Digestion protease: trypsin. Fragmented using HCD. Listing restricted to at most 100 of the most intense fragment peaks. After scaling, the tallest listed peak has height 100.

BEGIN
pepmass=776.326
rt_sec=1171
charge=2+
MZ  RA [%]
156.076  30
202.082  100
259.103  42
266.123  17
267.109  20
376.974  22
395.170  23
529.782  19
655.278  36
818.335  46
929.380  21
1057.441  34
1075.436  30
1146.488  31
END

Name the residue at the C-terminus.
H, that is, histidine.

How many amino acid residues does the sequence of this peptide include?
13 residues in total.

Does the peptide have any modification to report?
The answer is no.

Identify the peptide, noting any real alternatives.
NSGFAEQYDQQQH
Probability correct: 0.99

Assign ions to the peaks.
- 156.076: y1
- 655.278: y5
- 818.335: y6
- 1075.436: y8
- 1146.488: y9
- 202.082: b2
- 259.103: b3
- 266.123: y2-H2O
- 267.109: y2-NH3
- 395.170: y3-NH3
- 929.380: y7-NH3

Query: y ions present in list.
y1, y5, y6, y8 and y9.

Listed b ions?
b2 and b3.

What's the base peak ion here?
m/z 202.082 is assigned as b2, that is, the first 2 residues (NS), charge 1+.

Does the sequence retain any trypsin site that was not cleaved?
Missed sites: 0.